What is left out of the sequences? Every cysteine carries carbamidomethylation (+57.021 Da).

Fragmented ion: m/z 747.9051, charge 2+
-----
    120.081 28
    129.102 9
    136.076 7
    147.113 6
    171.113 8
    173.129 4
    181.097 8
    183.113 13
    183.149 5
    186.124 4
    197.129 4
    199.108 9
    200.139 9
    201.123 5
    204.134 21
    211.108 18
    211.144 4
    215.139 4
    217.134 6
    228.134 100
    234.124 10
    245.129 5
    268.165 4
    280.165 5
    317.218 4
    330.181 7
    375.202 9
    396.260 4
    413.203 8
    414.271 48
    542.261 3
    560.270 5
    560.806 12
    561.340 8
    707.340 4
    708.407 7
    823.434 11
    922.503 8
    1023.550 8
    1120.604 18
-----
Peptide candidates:
#1 INFPTVDFFPLGK - very strong, 99%
Modified residues: none | Precursor error: +2.5 ppm | Cleavages seen: 11 of 12 | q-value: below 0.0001 | Protein match: Membrane protein (VSAL_I1567, B6ELT4) | Protein positions: 149-161 | Species: Aliivibrio salmonicida
Fragment matches: b2 at 228.134, y4 at 414.271, imm. F at 120.081, y2 at 204.134, b2-NH3 at 211.108, y10 at 1120.604, int. TV-H2O at 183.113, y10++ at 560.806, y7 at 823.434, a2 at 200.139, int. PT at 199.108, y1-H2O at 129.102, b3 at 375.202, y8 at 922.503, y9 at 1023.550, int. LG at 171.113, int. PTVD at 413.203, y5 at 561.340, int. PT-H2O at 181.097, y6 at 708.407, y1 at 147.113, int. FP-CO at 217.134, int. PL-CO at 183.149, int. TV at 201.123, int. PTVDF at 560.270, int. FP at 245.129, y3 at 317.218, y4-H2O at 396.260, y2-H2O at 186.124, int. TV-CO at 173.129, int. PL at 211.144, int. PTVDFF at 707.340, int. PLG at 268.165

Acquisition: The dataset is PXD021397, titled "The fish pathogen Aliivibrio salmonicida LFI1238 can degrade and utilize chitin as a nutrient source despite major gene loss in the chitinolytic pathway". Taxon: Aliivibrio salmonicida LFI1238. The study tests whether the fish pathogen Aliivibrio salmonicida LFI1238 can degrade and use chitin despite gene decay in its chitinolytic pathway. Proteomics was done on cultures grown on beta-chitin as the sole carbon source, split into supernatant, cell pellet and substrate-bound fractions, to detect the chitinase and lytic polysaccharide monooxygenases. Experimental condition: strain: LFI1238; medium: minimal medium with 1% beta-chitin as sole carbon source; time: mid-exponential phase. Enzyme used for proteolysis: trypsin. The peptide ions were fragmented by HCD; the mass spectrometer was Q Exactive.